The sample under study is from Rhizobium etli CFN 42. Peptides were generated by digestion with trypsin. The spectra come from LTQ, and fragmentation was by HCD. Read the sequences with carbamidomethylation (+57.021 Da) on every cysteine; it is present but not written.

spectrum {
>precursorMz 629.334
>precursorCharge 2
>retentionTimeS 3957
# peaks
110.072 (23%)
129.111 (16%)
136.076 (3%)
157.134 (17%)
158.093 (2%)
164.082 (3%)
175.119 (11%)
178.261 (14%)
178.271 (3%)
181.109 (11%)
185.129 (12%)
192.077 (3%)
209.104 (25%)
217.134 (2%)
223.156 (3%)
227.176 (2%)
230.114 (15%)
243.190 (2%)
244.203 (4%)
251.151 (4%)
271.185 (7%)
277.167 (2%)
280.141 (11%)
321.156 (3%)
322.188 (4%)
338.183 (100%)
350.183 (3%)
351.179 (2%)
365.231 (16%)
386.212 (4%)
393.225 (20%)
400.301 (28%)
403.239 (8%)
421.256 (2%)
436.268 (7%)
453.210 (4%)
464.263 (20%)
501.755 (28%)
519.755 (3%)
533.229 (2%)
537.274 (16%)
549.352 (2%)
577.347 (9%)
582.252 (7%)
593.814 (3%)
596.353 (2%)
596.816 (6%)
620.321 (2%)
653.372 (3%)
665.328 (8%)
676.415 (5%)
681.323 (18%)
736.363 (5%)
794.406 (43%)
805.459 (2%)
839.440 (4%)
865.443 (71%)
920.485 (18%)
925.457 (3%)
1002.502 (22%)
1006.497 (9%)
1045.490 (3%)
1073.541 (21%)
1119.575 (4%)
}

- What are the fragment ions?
  175.12: y1 +R | 338.18: y2 +Y | 453.21: y3 +D | 582.25: y4 +E | 681.32: y5 +V | 794.41: y6 +L | 865.44: y7 +A | 1002.50: y8 +H | 501.76: y8^2+ | 1073.54: y9 +A | 537.27: y9^2+ | 593.81: y10^2+ +I | 185.13: b2 +AI | 393.23: b4 +AH | 464.26: b5 +A | 577.35: b6 +L | 676.42: b7 +V | 805.46: b8 +E | 920.49: b9 +D | 158.09: y1-NH3 | 321.16: y2-NH3 | 157.13: a2 | 365.23: a4 | 436.27: a5 | 549.35: a6 | 181.11: internal AH-CO | 209.10: internal AH | 280.14: internal AHA | 322.19: internal IAH | 421.26: internal HALV | 110.07: imm H | 136.08: imm Y

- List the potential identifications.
  AIAHALVEDYR
Certainty: 99%
Other possibilities: none close

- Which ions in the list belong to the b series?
  b2, b4, b5, b6, b7, b8 and b9.